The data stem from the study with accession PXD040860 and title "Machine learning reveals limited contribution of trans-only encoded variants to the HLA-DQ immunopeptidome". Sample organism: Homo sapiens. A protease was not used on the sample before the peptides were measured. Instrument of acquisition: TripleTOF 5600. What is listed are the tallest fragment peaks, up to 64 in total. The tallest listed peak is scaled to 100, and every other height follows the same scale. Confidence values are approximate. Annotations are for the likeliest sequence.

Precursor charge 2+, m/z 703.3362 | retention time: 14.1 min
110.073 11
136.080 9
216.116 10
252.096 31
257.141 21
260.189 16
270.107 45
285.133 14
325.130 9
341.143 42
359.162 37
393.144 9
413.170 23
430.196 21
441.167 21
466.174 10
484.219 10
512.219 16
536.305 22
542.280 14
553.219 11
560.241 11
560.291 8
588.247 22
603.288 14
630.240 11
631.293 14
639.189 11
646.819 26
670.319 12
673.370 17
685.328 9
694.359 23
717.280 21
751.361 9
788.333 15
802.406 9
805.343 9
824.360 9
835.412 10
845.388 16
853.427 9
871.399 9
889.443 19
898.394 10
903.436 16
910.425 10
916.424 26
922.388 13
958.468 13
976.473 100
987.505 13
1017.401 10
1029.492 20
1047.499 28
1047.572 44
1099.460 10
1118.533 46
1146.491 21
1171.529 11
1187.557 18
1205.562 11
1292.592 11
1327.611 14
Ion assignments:
976.473: y8
1118.533: y10
270.107: b3-H2O
341.143: b4-H2O
359.162: b4
1047.499: y9
646.819: y12 2+
536.305: y4
430.196: b5
1146.491: b11
257.141: int(HF-CO)
441.167: int(SSEH)
1029.492: y9-H2O
889.443: y7
1187.557: y11-H2O
673.370: y5
260.189: y2
603.288: y11 2+
285.133: int(HF)
958.468: y8-H2O
1292.592: y12
1205.562: y11
110.073: immonium H
1017.401: b10
871.399: y7-H2O
802.406: y6
Best candidate: [Acetyl]-ASSAASSEHFEKL 0.99
PTMs: acetylation on the N-terminus
Elemental formula: C60H92N16O23
Precursor error: +4.1 ppm
Explained intensity: 54%
Taxon: Homo sapiens
Observed mass: 1404.658 Da
Residues whose order the peaks leave open: K12-L13